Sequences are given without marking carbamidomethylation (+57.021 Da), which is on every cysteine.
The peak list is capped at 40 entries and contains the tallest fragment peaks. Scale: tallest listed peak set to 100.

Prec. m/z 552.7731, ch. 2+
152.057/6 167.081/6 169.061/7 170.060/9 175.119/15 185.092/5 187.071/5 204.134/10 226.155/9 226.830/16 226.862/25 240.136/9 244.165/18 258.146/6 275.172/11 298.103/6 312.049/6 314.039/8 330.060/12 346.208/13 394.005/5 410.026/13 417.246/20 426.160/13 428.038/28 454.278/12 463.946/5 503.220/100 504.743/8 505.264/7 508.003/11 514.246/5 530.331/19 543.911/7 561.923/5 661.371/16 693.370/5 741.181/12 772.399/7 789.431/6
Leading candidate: EGEQMLAAAGK
Probability: 99%
Mods: none | Elemental formula: C45H77N13O17S | Theoretical neutral mass: 1103.5281 Da | Error: +3.2 ppm | Share of listed intensity explained: 27% | Cleavages seen: 8 of 10 | Source protein: Ribosomal RNA large subunit methyltransferase H (rlmH, P0A8J0) | Order not fixed by the main ion series: E1-G2, G10-K11
Annotated peaks: 169.061: b2-H2O | 187.071: b2 | 204.134: y2 | 258.146: y3-NH3 | 275.172: y3 | 298.103: b3-H2O | 346.208: y4 | 417.246: y5 | 426.160: b4-H2O | 530.331: y6 | 661.371: y7 | 772.399: y8-NH3 | 789.431: y8

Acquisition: Sample organism: Escherichia coli. Recorded for this sample: material: cells. The protein sample was treated with trypsin for digestion. Note that fragmentation was by HCD.